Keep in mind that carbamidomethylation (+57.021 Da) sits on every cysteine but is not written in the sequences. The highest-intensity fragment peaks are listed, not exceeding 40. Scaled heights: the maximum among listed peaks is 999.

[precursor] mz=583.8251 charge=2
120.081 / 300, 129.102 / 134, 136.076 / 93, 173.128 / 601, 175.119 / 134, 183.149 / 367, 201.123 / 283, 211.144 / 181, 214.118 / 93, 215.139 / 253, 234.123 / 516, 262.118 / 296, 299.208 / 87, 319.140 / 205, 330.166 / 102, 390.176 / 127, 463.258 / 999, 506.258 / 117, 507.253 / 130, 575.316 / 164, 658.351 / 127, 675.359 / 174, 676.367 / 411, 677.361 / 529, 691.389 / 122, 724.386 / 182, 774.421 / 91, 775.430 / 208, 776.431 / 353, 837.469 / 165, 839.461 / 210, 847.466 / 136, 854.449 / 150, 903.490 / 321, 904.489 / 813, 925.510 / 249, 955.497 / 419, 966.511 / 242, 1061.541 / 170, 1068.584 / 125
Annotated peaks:
m/z 175.12: y1 +R
m/z 691.39: y5
m/z 854.45: y6 +Y
m/z 955.50: y7 +T
m/z 1068.58: y8 +L
m/z 211.14: b2 +PL
m/z 183.15: a2
m/z 120.08: imm(F)
m/z 136.08: imm(Y)
Possible sequences:
- PLTYLQFQR via the M+1 peak 85%
Calculated mass: 1164.6291 Da
Share of listed intensity explained: 18%
Backbone bonds with an ion: 5 of 8
Measured neutral mass: 1165.636 Da (M+1 peak)
Stretches of unproven order: L5-Q8

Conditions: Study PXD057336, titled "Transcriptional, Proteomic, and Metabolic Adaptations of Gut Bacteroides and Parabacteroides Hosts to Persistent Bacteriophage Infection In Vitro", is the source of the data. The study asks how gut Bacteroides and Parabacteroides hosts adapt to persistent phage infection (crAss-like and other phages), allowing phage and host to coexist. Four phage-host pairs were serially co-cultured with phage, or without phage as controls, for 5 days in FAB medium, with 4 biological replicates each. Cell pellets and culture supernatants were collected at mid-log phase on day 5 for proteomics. Digest: trypsin. For these measurements the instrument was Orbitrap Exploris 480 and fragmentation was done by HCD.